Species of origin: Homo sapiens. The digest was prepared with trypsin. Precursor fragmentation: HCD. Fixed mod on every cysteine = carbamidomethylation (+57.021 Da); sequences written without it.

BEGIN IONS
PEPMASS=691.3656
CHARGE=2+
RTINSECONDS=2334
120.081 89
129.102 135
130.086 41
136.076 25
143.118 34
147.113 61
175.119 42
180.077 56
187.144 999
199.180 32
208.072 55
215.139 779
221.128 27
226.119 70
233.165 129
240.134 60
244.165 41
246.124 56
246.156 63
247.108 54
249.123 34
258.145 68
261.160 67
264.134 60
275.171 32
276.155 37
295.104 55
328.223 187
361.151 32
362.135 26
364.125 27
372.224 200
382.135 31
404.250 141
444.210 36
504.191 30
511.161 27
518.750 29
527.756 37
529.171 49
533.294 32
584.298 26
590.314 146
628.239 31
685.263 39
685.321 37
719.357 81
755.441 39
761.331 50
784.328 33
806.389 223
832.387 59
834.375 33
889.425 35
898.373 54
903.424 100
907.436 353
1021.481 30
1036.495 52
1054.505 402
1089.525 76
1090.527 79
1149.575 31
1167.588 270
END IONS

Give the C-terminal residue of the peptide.
It is lysine (K).

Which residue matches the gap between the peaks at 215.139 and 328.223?
Peak-to-peak difference 113.084; matches leucine or isoleucine (L/I), residue mass 113.084.

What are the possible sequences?
TLLFTSEGEKEK
Conf.: almost certain, 99%
Could also be: nothing close

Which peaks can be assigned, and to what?
y1 at 147.113, y2 at 276.155, y3 at 404.250, y4 at 533.294, y5 at 590.314, y6 at 719.357, y7 at 806.389, y8 at 907.436, y9 at 1054.505, y9 2+ at 527.756, y10 at 1167.588, y10 2+ at 584.298, b2 at 215.139, b3 at 328.223, y1-H2O at 129.102, y1-NH3 at 130.086, y2-H2O at 258.145, y8-H2O at 889.425, y9-H2O at 1036.495, y9-H2O 2+ at 518.750, y10-H2O at 1149.575, a2 at 187.144, internal FT-CO at 221.128, internal LF-CO at 233.165, internal FT at 249.123, internal LF at 261.160, internal EGEK at 444.210, imm(F) at 120.081

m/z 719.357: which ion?
At m/z 719.357 the ion is y6, which denotes the last 6 residues (EGEKEK), charge 1+.

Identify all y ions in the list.
y1, y2, y3, y4, y5, y6, y7, y8, y9 and y10.

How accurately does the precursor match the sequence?
The computed m/z is 691.3641; the error is therefore +2.2 ppm.